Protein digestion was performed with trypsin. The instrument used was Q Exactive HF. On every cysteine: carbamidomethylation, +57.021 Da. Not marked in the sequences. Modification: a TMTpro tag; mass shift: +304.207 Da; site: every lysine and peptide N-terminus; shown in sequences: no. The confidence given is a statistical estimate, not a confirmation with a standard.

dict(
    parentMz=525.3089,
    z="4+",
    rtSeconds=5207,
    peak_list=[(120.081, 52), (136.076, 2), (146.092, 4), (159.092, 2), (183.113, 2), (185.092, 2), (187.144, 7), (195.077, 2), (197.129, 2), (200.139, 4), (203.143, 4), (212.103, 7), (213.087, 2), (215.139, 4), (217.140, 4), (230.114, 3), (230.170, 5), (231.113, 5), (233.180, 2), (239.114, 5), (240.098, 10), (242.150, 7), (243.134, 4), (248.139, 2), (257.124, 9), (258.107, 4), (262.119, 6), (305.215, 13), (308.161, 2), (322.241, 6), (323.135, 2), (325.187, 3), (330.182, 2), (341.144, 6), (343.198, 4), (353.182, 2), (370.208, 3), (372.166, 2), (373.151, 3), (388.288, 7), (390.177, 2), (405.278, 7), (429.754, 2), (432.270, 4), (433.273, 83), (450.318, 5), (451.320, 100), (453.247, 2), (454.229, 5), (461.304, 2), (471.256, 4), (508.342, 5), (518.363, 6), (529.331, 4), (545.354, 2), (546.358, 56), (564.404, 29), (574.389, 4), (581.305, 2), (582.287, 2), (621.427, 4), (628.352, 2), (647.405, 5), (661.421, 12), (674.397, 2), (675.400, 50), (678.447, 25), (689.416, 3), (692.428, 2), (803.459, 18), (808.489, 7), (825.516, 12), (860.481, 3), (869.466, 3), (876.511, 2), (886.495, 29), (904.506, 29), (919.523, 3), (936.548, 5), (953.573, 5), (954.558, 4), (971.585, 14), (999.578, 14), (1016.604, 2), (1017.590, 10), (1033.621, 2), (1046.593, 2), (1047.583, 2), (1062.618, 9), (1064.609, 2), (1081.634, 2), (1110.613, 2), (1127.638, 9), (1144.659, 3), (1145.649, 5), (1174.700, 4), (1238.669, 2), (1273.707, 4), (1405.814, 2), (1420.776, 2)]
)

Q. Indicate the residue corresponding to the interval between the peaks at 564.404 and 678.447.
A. The gap equals 114.043 and corresponds to asparagine (N), which has a residue mass of 114.043.

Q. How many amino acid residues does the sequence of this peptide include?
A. It has 12 residues.

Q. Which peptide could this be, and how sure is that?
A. QLEQTLQQFNIK (confidence 99%)

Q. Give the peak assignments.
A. 120.081 is immonium F, 187.144 is internal TL-CO, 197.129 is internal TL-H2O, 212.103 is internal QT-H2O, 215.139 is internal TL, 230.114 is internal QT, 240.098 is internal EQ-H2O, 242.150 is internal LQ, 243.134 is internal LE, 257.124 is internal QQ, 258.107 is internal EQ, 262.119 is internal FN, 305.215 is cleaved tag, 325.187 is internal QTL-H2O, 343.198 is internal QTL, 370.208 is internal LQQ, 390.177 is internal QFN, 405.278 is a1, 433.273 is b1, 451.320 is y1, 471.256 is internal QTLQ, 518.363 is a2, 529.331 is b2-NH3, 546.358 is b2, 564.404 is y2, 647.405 is a3, 661.421 is y3-NH3, 675.400 is b3, 678.447 is y3, 803.459 is b4, 808.489 is y4-NH3, 825.516 is y4, 876.511 is a5, 886.495 is b5-H2O, 904.506 is b5, 936.548 is y5-NH3, 953.573 is y5, 999.578 is b6-H2O, 1017.590 is b6, 1064.609 is y6-NH3, 1081.634 is y6, 1127.638 is b7-H2O, 1145.649 is b7, 1273.707 is b8, 1405.814 is y9-H2O, 1420.776 is b9

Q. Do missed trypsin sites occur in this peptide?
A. No.

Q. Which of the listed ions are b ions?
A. b1, b2, b3, b4, b5, b6, b7, b8 and b9.